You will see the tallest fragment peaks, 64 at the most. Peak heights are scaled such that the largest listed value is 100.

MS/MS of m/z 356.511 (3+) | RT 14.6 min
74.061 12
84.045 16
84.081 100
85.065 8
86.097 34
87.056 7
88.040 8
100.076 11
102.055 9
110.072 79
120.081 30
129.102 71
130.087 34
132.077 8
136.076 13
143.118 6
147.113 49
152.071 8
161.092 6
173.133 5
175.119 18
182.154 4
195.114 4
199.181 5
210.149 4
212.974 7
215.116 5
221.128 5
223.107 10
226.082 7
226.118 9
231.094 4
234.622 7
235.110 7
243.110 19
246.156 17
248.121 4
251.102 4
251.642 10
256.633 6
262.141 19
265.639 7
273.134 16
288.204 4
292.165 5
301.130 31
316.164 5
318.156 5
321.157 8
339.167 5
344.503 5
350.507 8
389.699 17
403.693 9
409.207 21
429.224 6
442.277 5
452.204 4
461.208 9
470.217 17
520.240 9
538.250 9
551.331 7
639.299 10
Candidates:
1. HYKTEFDK (prob. 99%)
Mods: none
Bonds covered: 6 of 7
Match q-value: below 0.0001
From protein: Isocitrate dehydrogenase [NADP], mitochondrial (IDH2, Q04467)
Residues: 273-280
Precursor neutral mass: 1066.511 Da
Assigned peaks:
74.061,y1^2
84.045,imm(E-H2O)
84.081,imm(K-NH3)
88.040,imm(D)
102.055,imm(E)
110.072,imm(H)
120.081,imm(F)
129.102,y1-H2O
130.087,y1-NH3
136.076,imm(Y)
147.113,y1
215.116,b3^2
256.633,b4-H2O^2
262.141,y2
265.639,b4^2
273.134,a2
292.165,internal YK
301.130,b2
321.157,b5-H2O^2
350.507,precursor-H2O^3
403.693,b6^2
409.207,y3
429.224,b3
452.204,b7-H2O^2
461.208,b7^2
520.240,y4-H2O
538.250,y4
639.299,y5

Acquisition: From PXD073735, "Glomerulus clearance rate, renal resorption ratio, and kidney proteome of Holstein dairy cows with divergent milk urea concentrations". Origin (species): Bos taurus. Conditions of this sample: strain: German Holstein; material: kidney cortex and medulla; medium: total mixed ration, 15% crude protein. enzyme=trypsin. The instrument used was Q Exactive HF.